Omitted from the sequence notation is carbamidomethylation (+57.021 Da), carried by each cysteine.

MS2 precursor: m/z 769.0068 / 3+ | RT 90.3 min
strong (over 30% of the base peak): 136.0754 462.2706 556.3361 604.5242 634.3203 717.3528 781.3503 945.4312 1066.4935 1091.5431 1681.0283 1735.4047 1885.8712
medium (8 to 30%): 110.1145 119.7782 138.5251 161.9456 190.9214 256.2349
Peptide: VTIEM[+15.9949]PEEYMGDIM[+15.9949]GDVTSR
How sure: 80%
Also possible: VTIEMPEEYM[+15.9949]GDIM[+15.9949]GDVTSR (confidence 10%)
The fragments leave the site open.
Fragment annotation, taking the likeliest candidate: 634.3203 is y6+, 781.3503 is y7+, 136.0754 is Y immonium, 1066.4935 is y10+, 462.2706 is y4+, 717.3528 is y7-CH4SO+, 945.4312 is b8+

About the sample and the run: Biological source: Staphylococcus aureus. Proteolytic enzyme: trypsin. The instrument was Orbitrap Fusion Lumos.